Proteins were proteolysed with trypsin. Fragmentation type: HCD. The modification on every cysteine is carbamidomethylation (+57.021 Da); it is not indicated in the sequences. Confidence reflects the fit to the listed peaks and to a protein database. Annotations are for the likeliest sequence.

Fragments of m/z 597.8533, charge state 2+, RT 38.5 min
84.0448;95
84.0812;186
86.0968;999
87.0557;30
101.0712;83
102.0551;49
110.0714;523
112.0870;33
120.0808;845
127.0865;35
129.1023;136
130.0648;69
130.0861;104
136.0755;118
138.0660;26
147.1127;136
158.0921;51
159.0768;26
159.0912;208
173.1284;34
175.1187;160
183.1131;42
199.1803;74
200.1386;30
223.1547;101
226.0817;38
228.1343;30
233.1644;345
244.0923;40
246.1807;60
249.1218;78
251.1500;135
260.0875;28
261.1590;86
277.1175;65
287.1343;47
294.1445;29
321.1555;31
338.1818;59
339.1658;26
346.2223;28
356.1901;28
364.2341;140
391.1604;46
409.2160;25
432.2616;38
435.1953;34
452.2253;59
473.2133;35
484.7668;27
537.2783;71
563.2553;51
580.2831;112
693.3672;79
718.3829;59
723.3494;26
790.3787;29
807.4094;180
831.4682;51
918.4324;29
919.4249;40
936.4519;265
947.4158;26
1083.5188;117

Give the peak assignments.
147.1127 is y1, 246.1807 is y2, 432.2616 is y3, 718.3829 is y6, 831.4682 is y7, 484.7668 is y8^2, 364.2341 is b3, 129.1023 is y1-18, 130.0861 is y1-17, 346.2223 is b3-18, 199.1803 is a2, 287.1343 is int(SAQ), 409.2160 is int(HLSA), 473.2133 is int(SAQW), 84.0448 is Imm-Q-17, 84.0812 is Imm-K-17, 86.0968 is Imm-L/I, 101.0712 is Imm-Q, 110.0714 is Imm-H, 159.0912 is Imm-W

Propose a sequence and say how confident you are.
1. LLHLSAQWVK, secure, 99%
Another precursor seems to contribute: IFENLQNYR, charge 2, m/z 598.81; its peaks: 175.1187 is y1, 261.1590 is b2, 338.1818 is y2, 452.2253 is y3, 580.2831 is y4, 693.3672 is y5, 807.4094 is y6, 936.4519 is y7, 1083.5188 is y8